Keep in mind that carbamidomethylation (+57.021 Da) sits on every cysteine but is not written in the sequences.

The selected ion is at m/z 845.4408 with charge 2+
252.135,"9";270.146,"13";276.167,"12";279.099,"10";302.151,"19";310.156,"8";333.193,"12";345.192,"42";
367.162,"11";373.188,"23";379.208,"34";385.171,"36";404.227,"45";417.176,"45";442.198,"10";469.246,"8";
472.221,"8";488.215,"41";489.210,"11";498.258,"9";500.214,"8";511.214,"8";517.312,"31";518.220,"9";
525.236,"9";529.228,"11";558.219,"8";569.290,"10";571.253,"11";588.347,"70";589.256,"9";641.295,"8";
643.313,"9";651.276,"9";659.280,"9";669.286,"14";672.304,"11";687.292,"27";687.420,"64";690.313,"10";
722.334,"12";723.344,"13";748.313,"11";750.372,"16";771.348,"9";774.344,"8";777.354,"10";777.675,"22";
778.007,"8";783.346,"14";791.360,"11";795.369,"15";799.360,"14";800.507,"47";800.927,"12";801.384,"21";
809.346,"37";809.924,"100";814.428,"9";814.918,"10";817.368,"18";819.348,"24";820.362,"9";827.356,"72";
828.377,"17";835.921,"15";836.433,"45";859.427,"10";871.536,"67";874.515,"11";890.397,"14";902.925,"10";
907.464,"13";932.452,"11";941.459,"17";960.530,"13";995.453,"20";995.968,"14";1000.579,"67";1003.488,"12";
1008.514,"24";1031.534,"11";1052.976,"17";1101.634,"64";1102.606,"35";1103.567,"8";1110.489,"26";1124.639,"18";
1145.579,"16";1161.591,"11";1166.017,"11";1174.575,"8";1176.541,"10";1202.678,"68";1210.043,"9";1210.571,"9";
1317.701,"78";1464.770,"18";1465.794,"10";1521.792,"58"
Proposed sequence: APGFDTTEALVALQTR
Conf.: 0.99
Mods: none; Precursor mass error: -3.7 ppm; Cleavages seen: 14 of 15; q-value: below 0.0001; Organism: Myxococcus xanthus; Observed mass: 1688.867 Da
Ions assigned: y2 (276.167); internal-PGF (302.151); a4 (345.192); b4 (373.188); y3 (404.227); internal-PGFD (417.176); b5 (488.215); y4 (517.312); b6-18 (571.253); y5 (588.347); b6 (589.256); b7-18 (672.304); y6 (687.420); b7 (690.313); a8 (791.360); y7 (800.507); y15-18(2+) (800.927); y15(2+) (809.924); b8 (819.348); p-18(2+) (836.433); y8 (871.536); b9 (890.397); y9 (1000.579); b10 (1003.488); y10 (1101.634); y11 (1202.678); y12 (1317.701); y13 (1464.770); y14 (1521.792)

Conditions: Sample species: Myxococcus xanthus. Recorded for this sample: material: cells; treatment: biotin 100 µM and cephalexin 35 µg/ml; time: 4 h; medium: 1% CTT liquid medium; extract: streptavidin enrichment of biotinylated proteins, on-bead tryptic digest. The protease used was trypsin. Instrument = Orbitrap Exploris 480; fragmentation = HCD.